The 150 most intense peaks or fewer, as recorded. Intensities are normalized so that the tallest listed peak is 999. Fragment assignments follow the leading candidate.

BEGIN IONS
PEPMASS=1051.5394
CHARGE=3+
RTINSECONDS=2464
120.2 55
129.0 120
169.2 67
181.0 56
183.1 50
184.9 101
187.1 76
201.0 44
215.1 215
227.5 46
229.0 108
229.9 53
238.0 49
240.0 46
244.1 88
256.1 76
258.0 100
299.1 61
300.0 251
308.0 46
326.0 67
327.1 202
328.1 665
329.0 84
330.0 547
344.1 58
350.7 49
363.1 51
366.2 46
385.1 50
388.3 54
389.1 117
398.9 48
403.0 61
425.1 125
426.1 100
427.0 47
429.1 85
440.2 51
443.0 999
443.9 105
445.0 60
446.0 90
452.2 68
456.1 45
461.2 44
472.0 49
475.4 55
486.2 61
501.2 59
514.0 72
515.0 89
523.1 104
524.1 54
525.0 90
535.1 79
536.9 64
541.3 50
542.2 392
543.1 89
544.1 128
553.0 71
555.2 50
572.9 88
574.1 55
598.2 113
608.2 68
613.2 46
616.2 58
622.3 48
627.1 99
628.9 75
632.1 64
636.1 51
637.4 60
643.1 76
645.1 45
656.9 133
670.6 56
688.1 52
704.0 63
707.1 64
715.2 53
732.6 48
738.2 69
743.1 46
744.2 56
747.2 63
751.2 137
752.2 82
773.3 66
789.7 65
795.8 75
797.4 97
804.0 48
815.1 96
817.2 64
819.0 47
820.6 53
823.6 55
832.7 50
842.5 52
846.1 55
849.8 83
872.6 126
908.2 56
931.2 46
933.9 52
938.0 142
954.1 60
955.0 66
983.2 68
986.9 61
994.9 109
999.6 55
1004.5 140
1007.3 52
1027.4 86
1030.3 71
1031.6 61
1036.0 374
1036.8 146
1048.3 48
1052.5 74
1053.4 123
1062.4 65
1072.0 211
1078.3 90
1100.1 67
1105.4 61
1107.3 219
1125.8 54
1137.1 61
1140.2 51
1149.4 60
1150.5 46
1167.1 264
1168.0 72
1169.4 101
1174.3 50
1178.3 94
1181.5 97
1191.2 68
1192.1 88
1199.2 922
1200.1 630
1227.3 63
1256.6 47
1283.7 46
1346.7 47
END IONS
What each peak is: y3 at 388.3, y4^2+ at 244.1, y5 at 616.2, y7^2+ at 429.1, y11 at 1256.6, y17^2+ at 938.0, y19^2+ at 1036.0, y20^2+ at 1072.0, y21^2+ at 1107.3, y23^2+ at 1199.2, b2 at 229.0, b3 at 328.1, b4 at 443.0, b5 at 542.2, y1-18 at 129.0, y5-18 at 598.2, b4-18 at 425.1, a2 at 201.0, a3 at 300.0, b4 isotope at 443.9, b5 isotope at 543.1
Likeliest peptide: [+42.0106]-ADVDVDVPSAAPVLDGAM[+15.9949]DINTALQEVLKK (confidence 0.99)
Elemental formula: C136H226N34O49S
Monoisotopic mass: 3151.5959 Da
Bonds covered: 14 of 29
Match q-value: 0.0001

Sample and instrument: Organisms in this study: Drosophila melanogaster and Homo sapiens. Recorded for this sample: strain: S2. Enzyme used for proteolysis: trypsin. Acquisition instrument: Orbitrap Fusion. Fragments were measured at unit resolution, so match them within 0.5 m/z.